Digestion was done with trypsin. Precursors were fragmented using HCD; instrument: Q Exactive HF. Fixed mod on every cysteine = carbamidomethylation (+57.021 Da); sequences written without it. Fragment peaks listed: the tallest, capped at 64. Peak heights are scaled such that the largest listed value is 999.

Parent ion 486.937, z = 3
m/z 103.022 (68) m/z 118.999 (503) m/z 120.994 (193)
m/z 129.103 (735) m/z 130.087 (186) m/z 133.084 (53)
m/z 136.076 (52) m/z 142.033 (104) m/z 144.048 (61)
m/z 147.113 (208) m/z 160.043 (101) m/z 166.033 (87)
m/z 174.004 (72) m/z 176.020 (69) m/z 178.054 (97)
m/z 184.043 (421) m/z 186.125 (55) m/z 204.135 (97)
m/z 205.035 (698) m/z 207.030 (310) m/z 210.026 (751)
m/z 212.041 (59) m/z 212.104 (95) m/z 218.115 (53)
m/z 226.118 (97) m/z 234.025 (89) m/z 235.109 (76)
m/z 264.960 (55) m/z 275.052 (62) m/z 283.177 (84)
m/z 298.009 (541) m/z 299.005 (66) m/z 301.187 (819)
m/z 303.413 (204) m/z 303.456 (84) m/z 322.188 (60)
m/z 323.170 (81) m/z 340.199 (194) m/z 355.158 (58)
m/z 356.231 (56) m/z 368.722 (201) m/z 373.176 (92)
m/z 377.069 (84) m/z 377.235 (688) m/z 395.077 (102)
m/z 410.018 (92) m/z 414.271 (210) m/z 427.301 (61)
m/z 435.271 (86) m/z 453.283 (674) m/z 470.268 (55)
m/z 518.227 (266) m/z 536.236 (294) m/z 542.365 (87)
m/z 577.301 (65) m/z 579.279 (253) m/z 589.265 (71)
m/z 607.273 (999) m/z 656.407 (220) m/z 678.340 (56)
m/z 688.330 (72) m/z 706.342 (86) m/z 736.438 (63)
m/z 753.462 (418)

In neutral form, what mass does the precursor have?
Taking the proton mass 1.00728 off the m/z and then multiplying by 3 gives 1457.789 Da.

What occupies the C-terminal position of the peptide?
The residue is lysine (K).

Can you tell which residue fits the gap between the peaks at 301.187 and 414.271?
The difference is 113.084, which corresponds to leucine or isoleucine (L/I), residue mass 113.084.

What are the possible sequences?
* [Acetyl]-SDKYAVPNKLPGK [confident]

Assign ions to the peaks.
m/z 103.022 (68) [?] m/z 118.999 (503) [?] m/z 120.994 (193) [?]
m/z 129.103 (735) [y1-H2O] m/z 130.087 (186) [y1-NH3] m/z 133.084 (53) [?]
m/z 136.076 (52) [Y immonium] m/z 142.033 (104) [?] m/z 144.048 (61) [?]
m/z 147.113 (208) [y1] m/z 160.043 (101) [?] m/z 166.033 (87) [?]
m/z 174.004 (72) [?] m/z 176.020 (69) [?] m/z 178.054 (97) [?]
m/z 184.043 (421) [?] m/z 186.125 (55) [y2-H2O] m/z 204.135 (97) [y2]
m/z 205.035 (698) [?] m/z 207.030 (310) [?] m/z 210.026 (751) [?]
m/z 212.041 (59) [?] m/z 212.104 (95) [?] m/z 218.115 (53) [?]
m/z 226.118 (97) [?] m/z 234.025 (89) [?] m/z 235.109 (76) [?]
m/z 264.960 (55) [?] m/z 275.052 (62) [?] m/z 283.177 (84) [y3-H2O]
m/z 298.009 (541) [?] m/z 299.005 (66) [?] m/z 301.187 (819) [y3]
m/z 303.413 (204) [?] m/z 303.456 (84) [?] m/z 322.188 (60) [?]
m/z 323.170 (81) [?] m/z 340.199 (194) [internal PNK] m/z 355.158 (58) [b3-H2O]
m/z 356.231 (56) [internal NKL] m/z 368.722 (201) [y7-NH3^2+] m/z 373.176 (92) [b3]
m/z 377.069 (84) [?] m/z 377.235 (688) [y7^2+] m/z 395.077 (102) [?]
m/z 410.018 (92) [?] m/z 414.271 (210) [y4] m/z 427.301 (61) [?]
m/z 435.271 (86) [?] m/z 453.283 (674) [internal PNKL] m/z 470.268 (55) [?]
m/z 518.227 (266) [b4-H2O] m/z 536.236 (294) [b4] m/z 542.365 (87) [y5]
m/z 577.301 (65) [?] m/z 579.279 (253) [a5] m/z 589.265 (71) [b5-H2O]
m/z 607.273 (999) [b5] m/z 656.407 (220) [y6] m/z 678.340 (56) [?]
m/z 688.330 (72) [b6-H2O] m/z 706.342 (86) [b6] m/z 736.438 (63) [y7-NH3]
m/z 753.462 (418) [y7]

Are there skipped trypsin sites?
Missed cleavage count: 2; located after K3 and K9.

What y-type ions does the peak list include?
y1, y2, y3, y4, y5, y6 and y7.

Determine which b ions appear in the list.
b3, b4, b5 and b6.